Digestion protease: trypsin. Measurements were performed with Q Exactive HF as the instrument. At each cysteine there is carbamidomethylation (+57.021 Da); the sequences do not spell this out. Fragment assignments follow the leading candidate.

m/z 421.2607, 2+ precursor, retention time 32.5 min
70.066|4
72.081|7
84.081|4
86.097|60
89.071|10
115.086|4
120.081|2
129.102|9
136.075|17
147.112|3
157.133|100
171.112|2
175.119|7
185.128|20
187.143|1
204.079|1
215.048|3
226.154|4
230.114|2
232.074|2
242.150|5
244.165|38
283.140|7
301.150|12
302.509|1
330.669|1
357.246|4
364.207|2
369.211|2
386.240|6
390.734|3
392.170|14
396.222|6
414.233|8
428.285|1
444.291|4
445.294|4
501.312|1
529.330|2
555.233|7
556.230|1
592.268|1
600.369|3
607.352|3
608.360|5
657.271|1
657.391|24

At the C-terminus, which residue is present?
Lysine (K).

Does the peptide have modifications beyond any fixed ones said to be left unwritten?
No modifications to list.

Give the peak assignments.
  70.07 imm(P)
  84.08 imm(K-NH3)
  86.10 imm(L/I)
  129.10 y1-H2O
  147.11 y1
  157.13 a2
  171.11 int IG
  185.13 b2
  226.15 y2-H2O
  230.11 int GAT
  242.15 b3
  244.17 y2
  301.15 int GATA
  357.25 y3
  386.24 a5
  396.22 b5-H2O
  414.23 b5
  428.29 y4
  529.33 y5
  600.37 y6
  657.39 y7

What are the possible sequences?
AIGATALPK, high

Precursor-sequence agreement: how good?
The calculated m/z is 421.2607, so the error is -0.1 ppm.

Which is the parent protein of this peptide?
T-complex protein 1 subunit theta (100116313, A0A7M7J578), residues 332 to 340.

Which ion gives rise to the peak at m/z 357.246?
Peak at m/z 357.246, assigned y3: the last 3 residues (LPK), charge 1+.

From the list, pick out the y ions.
y1, y2, y3, y4, y5, y6 and y7.